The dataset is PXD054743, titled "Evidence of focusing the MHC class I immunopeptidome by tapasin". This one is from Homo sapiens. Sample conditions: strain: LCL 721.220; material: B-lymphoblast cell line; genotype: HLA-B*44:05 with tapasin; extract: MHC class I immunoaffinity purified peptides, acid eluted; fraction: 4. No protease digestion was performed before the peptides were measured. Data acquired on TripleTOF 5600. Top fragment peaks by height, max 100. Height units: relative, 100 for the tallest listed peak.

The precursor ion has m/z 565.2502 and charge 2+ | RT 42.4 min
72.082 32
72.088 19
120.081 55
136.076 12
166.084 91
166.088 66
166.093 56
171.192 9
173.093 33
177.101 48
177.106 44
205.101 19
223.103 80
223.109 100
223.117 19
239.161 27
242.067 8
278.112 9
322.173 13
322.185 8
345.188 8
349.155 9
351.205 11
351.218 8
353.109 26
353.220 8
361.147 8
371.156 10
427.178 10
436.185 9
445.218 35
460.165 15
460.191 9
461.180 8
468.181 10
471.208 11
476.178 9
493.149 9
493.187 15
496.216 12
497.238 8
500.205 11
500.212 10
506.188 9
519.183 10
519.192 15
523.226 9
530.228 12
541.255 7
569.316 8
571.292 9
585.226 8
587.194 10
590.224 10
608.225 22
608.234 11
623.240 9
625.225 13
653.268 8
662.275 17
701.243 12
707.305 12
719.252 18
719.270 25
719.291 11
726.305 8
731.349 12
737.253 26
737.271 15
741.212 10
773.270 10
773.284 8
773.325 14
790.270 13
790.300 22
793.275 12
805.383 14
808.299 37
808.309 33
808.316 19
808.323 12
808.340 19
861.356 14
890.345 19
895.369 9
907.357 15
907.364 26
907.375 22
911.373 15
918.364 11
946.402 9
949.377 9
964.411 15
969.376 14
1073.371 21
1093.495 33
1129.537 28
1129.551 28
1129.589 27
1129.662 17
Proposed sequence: AEDGSYNAVGF [firm, 99%]
Chemical formula: C49H68N12O19
Mass error: +11.9 ppm
Share of listed intensity explained: 27%
Species: Homo sapiens
Measured neutral mass: 1128.486 Da
Stretches of unproven order: A1-S5
Peak labels: 72.08 -> Imm-V, 120.08 -> Imm-F, 136.08 -> Imm-Y, 166.09 -> y1+, 173.09 -> a2+, 223.11 -> y2+, 322.17 -> y3+, 436.19 -> int(SYNA), 460.17 -> b5+, 623.24 -> b6+, 719.27 -> b7-H2O+, 737.27 -> b7+, 790.30 -> b8-H2O+, 808.31 -> b8+, 890.35 -> b9-NH3+, 907.38 -> b9+, 911.37 -> y9-H2O+, 946.40 -> b10-H2O+, 964.41 -> b10+